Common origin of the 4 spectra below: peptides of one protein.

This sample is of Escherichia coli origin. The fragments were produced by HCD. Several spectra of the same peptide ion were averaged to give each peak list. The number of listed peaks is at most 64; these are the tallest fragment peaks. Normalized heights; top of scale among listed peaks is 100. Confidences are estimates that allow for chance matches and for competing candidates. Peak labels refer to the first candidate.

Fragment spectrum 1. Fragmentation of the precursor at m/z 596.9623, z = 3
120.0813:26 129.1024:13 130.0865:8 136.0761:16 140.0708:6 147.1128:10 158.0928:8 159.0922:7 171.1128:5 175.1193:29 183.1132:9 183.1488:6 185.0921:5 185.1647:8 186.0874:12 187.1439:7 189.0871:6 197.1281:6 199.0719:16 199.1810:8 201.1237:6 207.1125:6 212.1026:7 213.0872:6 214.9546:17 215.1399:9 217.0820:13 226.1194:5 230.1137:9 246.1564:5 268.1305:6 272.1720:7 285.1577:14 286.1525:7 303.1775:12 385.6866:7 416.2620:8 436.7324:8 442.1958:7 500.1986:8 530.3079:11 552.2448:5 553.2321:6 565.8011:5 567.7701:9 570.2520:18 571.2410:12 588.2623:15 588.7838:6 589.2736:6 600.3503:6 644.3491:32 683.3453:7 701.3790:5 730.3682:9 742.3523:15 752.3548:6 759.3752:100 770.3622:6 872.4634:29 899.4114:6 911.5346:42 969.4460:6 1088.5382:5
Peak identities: y1+ (175.1193), y2+ (303.1775), y3+ (416.2620), y4+ (530.3079), y5+ (644.3491), y6+ (759.3752), y7+ (872.4634), y7++ (436.7324), y9+ (1088.5382), b2+ (230.1137), b6+ (588.2623), y1-NH3+ (158.0928), y2-NH3+ (286.1525), y6-NH3+ (742.3523), b2-H2O+ (212.1026), b2-NH3+ (213.0872), b4-H2O+ (442.1958), b5-NH3+ (500.1986), b6-H2O+ (570.2520), b6-NH3+ (571.2410), b8-H2O+ (770.3622), b9-H2O+ (899.4114), LS-H2O internal (183.1132), SE-CO internal (189.0871), SE-H2O internal (199.0719), LS internal (201.1237), SE internal (217.0820), b6+ iso1 (589.2736)
Best hit: QTTEGALSEIN(deam)NNLQR (prob. 95%)

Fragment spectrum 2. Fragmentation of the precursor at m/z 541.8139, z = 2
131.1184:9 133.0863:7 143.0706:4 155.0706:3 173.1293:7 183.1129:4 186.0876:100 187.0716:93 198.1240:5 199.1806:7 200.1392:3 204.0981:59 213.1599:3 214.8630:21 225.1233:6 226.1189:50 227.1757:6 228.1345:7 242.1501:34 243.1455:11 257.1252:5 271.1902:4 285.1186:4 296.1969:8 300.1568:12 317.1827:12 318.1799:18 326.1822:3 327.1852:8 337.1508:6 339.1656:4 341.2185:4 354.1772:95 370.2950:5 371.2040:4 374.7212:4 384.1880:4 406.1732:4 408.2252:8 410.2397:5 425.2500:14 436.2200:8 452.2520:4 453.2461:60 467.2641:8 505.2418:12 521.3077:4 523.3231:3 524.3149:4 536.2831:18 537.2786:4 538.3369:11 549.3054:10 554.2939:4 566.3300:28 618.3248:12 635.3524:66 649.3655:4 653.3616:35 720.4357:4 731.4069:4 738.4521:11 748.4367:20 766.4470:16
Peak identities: y2+ (204.0981), y3+ (317.1827), b2+ (226.1189), b3+ (354.1772), b4+ (453.2461), b5+ (566.3300), b6+ (653.3616), b7+ (766.4470), y2-H2O+ (186.0876), y2-NH3+ (187.0716), y3-NH3+ (300.1568), b3-NH3+ (337.1508), b4-NH3+ (436.2200), b5-NH3+ (549.3054), b6-H2O+ (635.3524), b7-H2O+ (748.4367), a2+ (198.1240), a3+ (326.1822), a4+ (425.2500), a5+ (538.3369), a7+ (738.4521), LL-CO internal (199.1806), QV-CO internal (200.1392), VL internal (213.1599), LL internal (227.1757), QV internal (228.1345), LQ internal (242.1501), QQ internal (257.1252), QVL internal (341.2185)
Best hit: PQQVLSLLQG (prob. 99%)

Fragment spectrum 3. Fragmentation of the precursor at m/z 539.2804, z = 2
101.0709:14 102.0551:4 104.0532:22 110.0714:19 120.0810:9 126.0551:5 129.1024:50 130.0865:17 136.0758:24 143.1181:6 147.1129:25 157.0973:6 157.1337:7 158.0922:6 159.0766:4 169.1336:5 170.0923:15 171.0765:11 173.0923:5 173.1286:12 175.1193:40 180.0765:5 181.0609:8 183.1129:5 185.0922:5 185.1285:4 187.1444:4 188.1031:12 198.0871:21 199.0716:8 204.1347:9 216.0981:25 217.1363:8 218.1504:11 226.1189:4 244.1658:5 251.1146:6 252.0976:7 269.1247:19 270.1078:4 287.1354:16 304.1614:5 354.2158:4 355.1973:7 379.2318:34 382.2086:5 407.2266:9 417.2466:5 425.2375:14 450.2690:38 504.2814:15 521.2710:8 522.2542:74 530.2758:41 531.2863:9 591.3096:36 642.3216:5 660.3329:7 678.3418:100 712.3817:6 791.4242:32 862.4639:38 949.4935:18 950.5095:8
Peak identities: y1+ (175.1193), y2+ (304.1614), y3+ (417.2466), y4+ (504.2814), y5+ (591.3096), y6+ (678.3418), y7+ (791.4242), y8+ (862.4639), y9+ (949.4935), b2+ (216.0981), b3+ (287.1354), y1-NH3+ (158.0922), y6-H2O+ (660.3329), b2-H2O+ (198.0871), b2-NH3+ (199.0716), b3-H2O+ (269.1247), b3-NH3+ (270.1078), b4-H2O+ (382.2086), a1+ (101.0709), a2+ (188.1031), parent-H2O++ (530.2758), AL-CO internal (157.1337), SA internal (159.0766), AL internal (185.1285), Imm-E (102.0551), y9+ iso1 (950.5095)
Best hit: QSALSSSIER (prob. 99%)

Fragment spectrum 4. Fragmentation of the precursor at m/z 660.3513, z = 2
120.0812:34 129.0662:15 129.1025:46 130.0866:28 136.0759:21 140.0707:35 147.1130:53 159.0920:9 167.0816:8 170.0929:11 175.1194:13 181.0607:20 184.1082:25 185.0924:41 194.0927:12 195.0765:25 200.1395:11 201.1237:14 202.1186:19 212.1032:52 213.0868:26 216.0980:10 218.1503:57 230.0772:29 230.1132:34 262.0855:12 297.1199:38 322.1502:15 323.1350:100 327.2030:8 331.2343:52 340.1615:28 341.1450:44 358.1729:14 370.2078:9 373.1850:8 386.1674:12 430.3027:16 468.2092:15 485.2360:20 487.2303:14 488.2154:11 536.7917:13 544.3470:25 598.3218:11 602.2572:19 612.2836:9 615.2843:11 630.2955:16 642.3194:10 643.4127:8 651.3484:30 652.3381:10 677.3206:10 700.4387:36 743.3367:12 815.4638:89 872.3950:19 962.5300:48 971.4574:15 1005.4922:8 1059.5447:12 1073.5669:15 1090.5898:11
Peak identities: y1+ (147.1130), y2+ (218.1503), y3+ (331.2343), y4+ (430.3027), y5+ (544.3470), y6+ (643.4127), y7+ (700.4387), y8+ (815.4638), y9+ (962.5300), y10+ (1090.5898), b2+ (230.1132), b3+ (358.1729), y1-H2O+ (129.1025), y1-NH3+ (130.0866), y2-H2O+ (200.1395), y2-NH3+ (201.1237), y10-NH3+ (1073.5669), b2-H2O+ (212.1032), b2-NH3+ (213.0868), b3-H2O+ (340.1615), b3-NH3+ (341.1450), b4-H2O+ (487.2303), b4-NH3+ (488.2154), b5-H2O+ (602.2572), b8-H2O+ (872.3950), b9-H2O+ (971.4574), a2+ (202.1186), parent-H2O++ (651.3484), NVL internal (327.2030), GVNV internal (370.2078), N(deam)GVN internal (386.1674), Imm-F (120.0812)
Best hit: QTQFN(deam)GVNVLAK (prob. 99%)

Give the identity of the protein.
Flagellin (fliC, P04949).

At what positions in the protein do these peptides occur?
QSALSSSIER (22-31), QTTEGALSEINNNLQR (76-91), QTQFNGVNVLAK (129-140), PQQVLSLLQG (489-498).

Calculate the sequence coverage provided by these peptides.
A total of 48 of 498 residues (10%).